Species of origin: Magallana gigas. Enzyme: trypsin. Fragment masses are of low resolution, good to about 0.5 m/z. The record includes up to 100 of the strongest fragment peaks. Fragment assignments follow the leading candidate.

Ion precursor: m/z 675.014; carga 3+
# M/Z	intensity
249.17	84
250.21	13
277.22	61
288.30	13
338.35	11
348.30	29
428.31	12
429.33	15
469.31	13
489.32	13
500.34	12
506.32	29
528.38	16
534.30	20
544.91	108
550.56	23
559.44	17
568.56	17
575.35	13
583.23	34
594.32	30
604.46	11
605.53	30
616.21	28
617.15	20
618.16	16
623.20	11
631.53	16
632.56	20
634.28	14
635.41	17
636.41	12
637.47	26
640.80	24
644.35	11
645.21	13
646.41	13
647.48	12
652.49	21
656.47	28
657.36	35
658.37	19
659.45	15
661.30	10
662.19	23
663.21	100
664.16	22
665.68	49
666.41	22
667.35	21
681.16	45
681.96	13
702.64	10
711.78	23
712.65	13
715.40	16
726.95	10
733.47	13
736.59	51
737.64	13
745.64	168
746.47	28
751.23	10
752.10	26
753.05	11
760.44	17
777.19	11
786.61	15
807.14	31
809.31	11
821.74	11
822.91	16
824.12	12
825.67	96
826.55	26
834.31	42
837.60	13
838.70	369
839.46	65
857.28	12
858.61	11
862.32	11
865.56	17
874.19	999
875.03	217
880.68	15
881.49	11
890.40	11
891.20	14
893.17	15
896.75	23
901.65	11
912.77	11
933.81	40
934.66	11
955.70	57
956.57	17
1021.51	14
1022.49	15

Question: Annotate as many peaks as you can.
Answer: [(874.19, "y14++"), (838.70, "y13++"), (745.64, "y12++"), (663.21, "b5"), (249.17, "a2"), (277.22, "b2"), (955.70, "y15++"), (348.30, "b3"), (664.16, "b5 iso1"), (632.56, "y10++")]

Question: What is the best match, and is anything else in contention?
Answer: LYAWEPSFQDKIQEIR
Estimated probability: 99%